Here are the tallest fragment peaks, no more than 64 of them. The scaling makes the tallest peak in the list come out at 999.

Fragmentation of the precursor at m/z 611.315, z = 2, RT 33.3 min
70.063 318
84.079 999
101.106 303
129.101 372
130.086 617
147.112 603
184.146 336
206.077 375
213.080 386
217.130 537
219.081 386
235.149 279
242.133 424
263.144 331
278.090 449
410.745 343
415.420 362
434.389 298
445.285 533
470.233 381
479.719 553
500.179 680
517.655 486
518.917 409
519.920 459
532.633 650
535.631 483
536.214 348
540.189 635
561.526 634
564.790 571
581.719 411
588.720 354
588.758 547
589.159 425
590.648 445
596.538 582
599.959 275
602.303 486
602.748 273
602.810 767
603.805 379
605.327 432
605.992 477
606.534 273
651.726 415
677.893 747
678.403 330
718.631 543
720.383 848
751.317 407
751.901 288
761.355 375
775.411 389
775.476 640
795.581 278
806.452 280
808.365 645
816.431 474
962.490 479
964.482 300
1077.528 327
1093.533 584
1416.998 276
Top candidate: KMLEEIETTK, probable
Mods: none | Calculated mass: 1220.6322 Da | Explained intensity: 17% | Cleavages seen: 4 of 9 | Protein match: A-type ATP synthase subunit D (atpD, I3R1D4) | Organism: Haloferax mediterranei | Observed mass: 1220.615 Da | Stretches of unproven order: L3-E4, E5-T9
Peak annotations:
- y1 +K, 147.112
- y6, 720.383
- y8 +LE, 962.490
- y9 +M, 1093.533
- y1-H2O, 129.101
- y1-NH3, 130.086
- b2-H2O, 242.133
- a1, 101.106
- precursor-NH3 2+, 602.810

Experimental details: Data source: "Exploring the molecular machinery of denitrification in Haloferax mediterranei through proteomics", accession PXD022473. organism=Haloferax mediterranei ATCC 33500. Experimental condition: strain: R-4 (ATCC 33500); material: membrane fraction (detergent micelles); genotype: wild type; treatment: anaerobic with 50 mM nitrate (denitrifying); time: 6 days anaerobic incubation; medium: 20% salt water with 0.5% yeast extract; extract: Triton X-100 solubilised membrane proteins; method: reversed-phase peptide LC, positive ESI QTOF, Auto MS/MS. Digestion: trypsin. Fragmentation = CID.